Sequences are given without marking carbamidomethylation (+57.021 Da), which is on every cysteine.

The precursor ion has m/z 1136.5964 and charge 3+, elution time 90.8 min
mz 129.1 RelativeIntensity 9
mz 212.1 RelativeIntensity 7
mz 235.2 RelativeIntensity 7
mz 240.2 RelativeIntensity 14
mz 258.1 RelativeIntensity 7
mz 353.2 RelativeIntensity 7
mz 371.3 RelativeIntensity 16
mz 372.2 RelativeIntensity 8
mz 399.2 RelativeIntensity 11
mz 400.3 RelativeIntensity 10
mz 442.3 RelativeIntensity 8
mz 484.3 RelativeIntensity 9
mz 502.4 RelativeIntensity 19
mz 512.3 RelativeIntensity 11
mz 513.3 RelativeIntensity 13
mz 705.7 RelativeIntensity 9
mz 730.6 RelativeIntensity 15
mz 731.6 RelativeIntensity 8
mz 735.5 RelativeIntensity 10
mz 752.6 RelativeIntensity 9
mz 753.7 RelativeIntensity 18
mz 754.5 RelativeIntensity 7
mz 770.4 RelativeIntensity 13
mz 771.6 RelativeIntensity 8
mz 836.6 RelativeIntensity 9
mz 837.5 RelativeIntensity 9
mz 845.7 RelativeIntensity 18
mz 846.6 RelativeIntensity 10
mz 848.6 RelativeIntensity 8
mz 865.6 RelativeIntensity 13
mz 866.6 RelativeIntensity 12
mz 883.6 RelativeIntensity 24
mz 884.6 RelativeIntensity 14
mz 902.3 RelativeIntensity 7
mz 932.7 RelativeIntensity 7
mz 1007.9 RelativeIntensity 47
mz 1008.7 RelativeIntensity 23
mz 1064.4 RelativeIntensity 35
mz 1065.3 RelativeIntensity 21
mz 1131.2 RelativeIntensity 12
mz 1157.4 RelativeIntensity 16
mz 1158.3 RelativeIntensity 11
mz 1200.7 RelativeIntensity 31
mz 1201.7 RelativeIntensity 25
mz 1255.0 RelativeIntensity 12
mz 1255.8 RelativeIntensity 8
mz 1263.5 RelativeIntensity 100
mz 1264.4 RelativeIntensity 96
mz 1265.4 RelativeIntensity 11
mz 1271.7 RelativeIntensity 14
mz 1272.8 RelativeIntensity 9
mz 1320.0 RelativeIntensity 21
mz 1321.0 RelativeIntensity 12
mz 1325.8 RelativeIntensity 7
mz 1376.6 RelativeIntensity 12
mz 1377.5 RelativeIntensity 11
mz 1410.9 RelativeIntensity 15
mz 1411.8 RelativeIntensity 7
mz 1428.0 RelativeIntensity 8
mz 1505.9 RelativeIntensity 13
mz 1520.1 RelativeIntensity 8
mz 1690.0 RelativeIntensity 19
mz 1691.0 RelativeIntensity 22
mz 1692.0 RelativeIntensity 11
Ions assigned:
- 240.2: b2-H2O
- 258.1: b2
- 353.2: b3-H2O
- 371.3: b3
- 502.4: y4
- 730.6: y6
- 731.6: y6 M+1
- 752.6: b7-H2O
- 753.7: y13 2+
- 770.4: b7
- 771.6: b7 M+1
- 836.6: y15-H2O 2+ or y23-H2O 3+
- 845.7: y15 2+
- 865.6: b8-H2O
- 883.6: b8
- 884.6: b8 M+1
- 902.3: y16 2+
- 1007.9: y18 2+
- 1064.4: y19 2+
- 1157.4: y21 2+
- 1200.7: y10
- 1201.7: y10 M+1
- 1263.5: y23 2+
- 1271.7: y11
- 1272.8: y11 M+1
- 1320.0: y24 2+
- 1376.6: y25 2+
- 1505.9: y13
- 1690.0: y15
Putative IDs:
1. EKIANTLIPDADLPNLPSPHAPEEDLDLTLR 99%
Modified residues: none
Chemical formula: C150H243N39O51
Error: +1.6 ppm
Cleavages seen: 15 of 30
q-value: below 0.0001
Taxon: Toxoplasma gondii
Measured neutral mass: 3406.767 Da
Stretches of unproven order: E1-K2, A4-T6, P9-D10, A11-D12, P14-N15, P17-S18, P19-H20, P22-D25, L26-D27, L28-R31

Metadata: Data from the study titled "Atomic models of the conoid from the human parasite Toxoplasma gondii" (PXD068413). The analysed material came from Toxoplasma gondii. The proteins had been digested by trypsin. The mass spectrometer was Orbitrap Eclipse. MS2 resolution: low (0.5 m/z tolerance).